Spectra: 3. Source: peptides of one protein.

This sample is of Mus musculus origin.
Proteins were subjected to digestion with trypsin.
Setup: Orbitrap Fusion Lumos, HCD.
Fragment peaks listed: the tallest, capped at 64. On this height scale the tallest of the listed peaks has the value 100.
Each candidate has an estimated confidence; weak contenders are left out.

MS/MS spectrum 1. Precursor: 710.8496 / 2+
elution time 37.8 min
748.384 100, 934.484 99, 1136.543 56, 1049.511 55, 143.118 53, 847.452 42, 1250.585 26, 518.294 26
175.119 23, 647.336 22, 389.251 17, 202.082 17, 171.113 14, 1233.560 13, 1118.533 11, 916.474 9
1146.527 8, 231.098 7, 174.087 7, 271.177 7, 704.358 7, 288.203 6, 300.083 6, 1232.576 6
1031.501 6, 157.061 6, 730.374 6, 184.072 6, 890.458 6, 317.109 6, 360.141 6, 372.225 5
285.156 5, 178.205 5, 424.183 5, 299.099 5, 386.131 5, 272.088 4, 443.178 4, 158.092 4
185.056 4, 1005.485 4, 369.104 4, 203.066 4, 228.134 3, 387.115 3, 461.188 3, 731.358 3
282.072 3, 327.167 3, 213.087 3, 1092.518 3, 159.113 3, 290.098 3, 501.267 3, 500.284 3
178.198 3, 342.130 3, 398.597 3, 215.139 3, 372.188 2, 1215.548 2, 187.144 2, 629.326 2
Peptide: GLNSDSVTEETLR, secure, 99%
Annotated peaks: 143.118 -> a2, 158.092 -> y1-NH3, 171.113 -> b2, 174.087 -> int(NS-CO), 175.119 -> y1, 184.072 -> int(NS-H2O), 185.056 -> int(SD-H2O), 187.144 -> int(TL-CO), 202.082 -> int(NS), 203.066 -> int(SD), 213.087 -> int(TE-H2O), 215.139 -> int(TL), 228.134 -> int(LN), 231.098 -> int(TE), 271.177 -> y2-NH3, 272.088 -> int(SDS-H2O), 285.156 -> b3, 288.203 -> y2, 290.098 -> int(SDS), 299.099 -> int(NSD-H2O), 317.109 -> int(NSD), 342.130 -> int(TEE-H2O), 360.141 -> int(TEE), 372.188 -> b4, 372.225 -> y3-NH3, 389.251 -> y3, 461.188 -> int(TEET), 500.284 -> y4-H2O, 501.267 -> y4-NH3, 518.294 -> y4, 629.326 -> y5-H2O, 647.336 -> y5, 730.374 -> y6-H2O, 731.358 -> y6-NH3, 748.384 -> y6, 847.452 -> y7, 916.474 -> y8-H2O, 934.484 -> y8, 1031.501 -> y9-H2O, 1049.511 -> y9, 1118.533 -> y10-H2O, 1136.543 -> y10, 1232.576 -> y11-H2O, 1233.560 -> y11-NH3, 1250.585 -> y11

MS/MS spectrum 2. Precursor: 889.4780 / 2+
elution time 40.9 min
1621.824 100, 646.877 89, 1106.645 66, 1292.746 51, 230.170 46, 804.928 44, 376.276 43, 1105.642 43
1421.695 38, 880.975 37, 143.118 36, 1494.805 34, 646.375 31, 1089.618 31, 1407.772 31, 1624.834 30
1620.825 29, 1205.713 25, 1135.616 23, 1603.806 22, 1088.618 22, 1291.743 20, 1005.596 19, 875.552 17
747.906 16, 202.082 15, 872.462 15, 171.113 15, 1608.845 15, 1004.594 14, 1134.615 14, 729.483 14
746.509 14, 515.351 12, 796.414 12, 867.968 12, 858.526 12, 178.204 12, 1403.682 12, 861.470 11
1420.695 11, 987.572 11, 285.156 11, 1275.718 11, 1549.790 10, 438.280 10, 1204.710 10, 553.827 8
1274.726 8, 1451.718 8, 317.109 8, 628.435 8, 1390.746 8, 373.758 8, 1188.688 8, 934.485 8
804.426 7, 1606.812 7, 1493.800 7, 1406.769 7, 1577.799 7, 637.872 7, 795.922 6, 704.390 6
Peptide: GLNSDSVTEETLRK[+229.1629], secure, 99%
Annotated peaks: 143.118 -> a2, 171.113 -> b2, 230.170 -> tag ion, 285.156 -> b3, 317.109 -> int(NSD), 376.276 -> y1, 515.351 -> y2-NH3, 628.435 -> y3-NH3, 646.375 -> y9²⁺, 729.483 -> y4-NH3, 746.509 -> y4, 804.426 -> y12²⁺, 858.526 -> y5-NH3, 875.552 -> y5, 987.572 -> y6-NH3, 1004.594 -> y6, 1088.618 -> y7-NH3, 1105.642 -> y7, 1204.710 -> y8, 1274.726 -> y9-NH3, 1291.743 -> y9, 1406.769 -> y10, 1493.800 -> y11

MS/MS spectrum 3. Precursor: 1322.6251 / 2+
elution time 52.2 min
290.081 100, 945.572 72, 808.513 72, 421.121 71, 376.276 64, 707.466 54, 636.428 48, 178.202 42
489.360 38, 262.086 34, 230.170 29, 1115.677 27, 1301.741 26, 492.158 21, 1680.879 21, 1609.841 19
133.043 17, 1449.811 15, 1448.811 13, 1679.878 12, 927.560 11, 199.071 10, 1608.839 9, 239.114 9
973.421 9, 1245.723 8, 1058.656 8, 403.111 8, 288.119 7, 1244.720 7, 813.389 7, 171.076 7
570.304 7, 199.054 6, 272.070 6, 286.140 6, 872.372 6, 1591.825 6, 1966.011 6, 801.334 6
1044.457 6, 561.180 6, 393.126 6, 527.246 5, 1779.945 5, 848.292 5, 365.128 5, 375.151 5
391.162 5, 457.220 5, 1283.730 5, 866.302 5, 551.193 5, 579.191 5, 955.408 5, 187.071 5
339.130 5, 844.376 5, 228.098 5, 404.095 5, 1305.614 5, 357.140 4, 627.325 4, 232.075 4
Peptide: C[+57.0215]EMASTGEVAC[+57.0215]FGEGIHTAFLK[+229.1629], secure, 99%
Annotated peaks: 133.043 -> a1, 187.071 -> int(GE), 230.170 -> tag ion, 232.075 -> int(AC[+57.0215]), 239.114 -> int(HT), 262.086 -> a2, 272.070 -> b2-H2O, 286.140 -> int(GEV), 288.119 -> int(TGE), 290.081 -> b2, 365.128 -> int(C[+57.0215]FG), 375.151 -> int(STGE), 376.276 -> y1, 391.162 -> int(MAST), 393.126 -> a3, 403.111 -> b3-H2O, 421.121 -> b3, 457.220 -> int(HTAF), 489.360 -> y2, 492.158 -> b4, 551.193 -> a5, 561.180 -> b5-H2O, 579.191 -> b5, 636.428 -> y3, 707.466 -> y4, 808.513 -> y5, 848.292 -> b8-H2O, 866.302 -> b8, 927.560 -> y6-H2O, 945.572 -> y6, 1058.656 -> y7, 1115.677 -> y8, 1244.720 -> y9, 1245.723 -> y9 M+1, 1283.730 -> y10-H2O, 1301.741 -> y10, 1448.811 -> y11, 1449.811 -> y11 M+1, 1591.825 -> y12-NH3, 1608.839 -> y12, 1679.878 -> y13, 1680.879 -> y13 M+1

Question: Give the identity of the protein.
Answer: Carbamoyl-phosphate synthase [ammonia], mitochondrial (Cps1, Q8C196).

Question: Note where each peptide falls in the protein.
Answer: GLNSDSVTEETLR (893-905), GLNSDSVTEETLRK (893-906), CEMASTGEVACFGEGIHTAFLK (1327-1348).

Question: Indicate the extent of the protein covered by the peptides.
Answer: The protein has 1500 residues and they cover 36 of them (2%).